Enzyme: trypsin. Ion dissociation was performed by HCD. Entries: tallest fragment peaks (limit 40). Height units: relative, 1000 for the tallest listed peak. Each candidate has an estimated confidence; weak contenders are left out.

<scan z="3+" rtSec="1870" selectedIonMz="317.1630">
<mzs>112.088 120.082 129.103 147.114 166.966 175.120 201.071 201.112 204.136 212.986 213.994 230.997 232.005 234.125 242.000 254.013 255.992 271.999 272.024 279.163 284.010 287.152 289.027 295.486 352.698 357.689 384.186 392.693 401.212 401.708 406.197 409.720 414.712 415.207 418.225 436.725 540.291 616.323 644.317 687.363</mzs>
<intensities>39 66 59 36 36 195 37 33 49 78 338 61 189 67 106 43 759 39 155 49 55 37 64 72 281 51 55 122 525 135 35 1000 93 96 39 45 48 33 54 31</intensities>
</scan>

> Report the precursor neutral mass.
Computed: 948.467 Da. Method: (m/z − 1.00728) × 3.

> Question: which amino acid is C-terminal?
Arginine [R].

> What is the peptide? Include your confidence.
MNFRPER 99%

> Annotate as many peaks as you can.
175.120 y1, 201.112 y3(2+), 279.163 y4(2+), 352.698 y5(2+), 409.720 y6(2+), 384.186 y3-NH3, 540.291 y4-NH3, 687.363 y5-NH3, 418.225 int. NFR, 112.088 immonium R-NH3, 120.082 immonium F

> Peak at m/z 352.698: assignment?
The ion y5(2+) accounts for m/z 352.698: the last 5 residues (FRPER), charge 2+.

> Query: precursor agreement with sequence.
The calculated m/z is 317.1606, so the error is +7.6 ppm.